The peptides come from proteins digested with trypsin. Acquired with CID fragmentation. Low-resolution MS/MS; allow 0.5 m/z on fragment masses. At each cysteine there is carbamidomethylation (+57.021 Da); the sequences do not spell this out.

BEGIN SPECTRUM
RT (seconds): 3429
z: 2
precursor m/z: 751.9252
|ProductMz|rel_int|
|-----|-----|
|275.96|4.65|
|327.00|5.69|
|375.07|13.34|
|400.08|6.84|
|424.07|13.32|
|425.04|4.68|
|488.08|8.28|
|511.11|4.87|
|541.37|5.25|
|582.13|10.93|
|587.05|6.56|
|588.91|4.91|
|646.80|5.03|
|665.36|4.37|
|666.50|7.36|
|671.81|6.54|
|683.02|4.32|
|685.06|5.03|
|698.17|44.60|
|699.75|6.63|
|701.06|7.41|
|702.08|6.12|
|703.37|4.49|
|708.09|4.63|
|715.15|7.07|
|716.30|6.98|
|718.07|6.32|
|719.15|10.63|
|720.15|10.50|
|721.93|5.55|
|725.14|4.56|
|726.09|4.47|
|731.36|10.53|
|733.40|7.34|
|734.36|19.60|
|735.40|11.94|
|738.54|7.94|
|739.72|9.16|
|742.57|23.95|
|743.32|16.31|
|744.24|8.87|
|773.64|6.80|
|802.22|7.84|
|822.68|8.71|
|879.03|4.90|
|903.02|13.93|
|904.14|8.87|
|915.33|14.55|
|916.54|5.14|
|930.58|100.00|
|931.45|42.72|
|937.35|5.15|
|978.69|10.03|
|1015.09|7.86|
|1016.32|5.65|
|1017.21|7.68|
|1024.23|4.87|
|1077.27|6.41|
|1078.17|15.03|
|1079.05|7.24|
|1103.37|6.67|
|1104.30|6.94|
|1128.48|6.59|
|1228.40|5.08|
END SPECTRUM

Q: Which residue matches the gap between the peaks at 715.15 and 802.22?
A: With a residue mass of 87.03, serine (S) matches the gap of 87.07.

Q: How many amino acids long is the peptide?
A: It has 15 residues.

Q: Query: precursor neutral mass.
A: 1501.836 Da, the result of (m/z minus 1.00728) times 2.

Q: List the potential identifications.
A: SGLAASLTSQVLVEK [very strong]

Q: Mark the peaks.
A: y2 at 275.96, y3 at 375.07, y4 at 488.08, y5 at 587.05, y6 at 715.15, y7 at 802.22, y8 at 903.02, y10 at 1103.37, b5 at 400.08, b8 at 701.06, b12 at 1128.48, y6-17 at 698.17, y12-17 at 1228.40, b7-18 at 582.13, b8-18 at 683.02, prec-18^2+ at 742.57, y8 13C at 904.14

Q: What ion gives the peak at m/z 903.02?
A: The signal at m/z 903.02 is annotated y8: the last 8 residues (TSQVLVEK), charge 1+.

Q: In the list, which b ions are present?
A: b5, b8 and b12.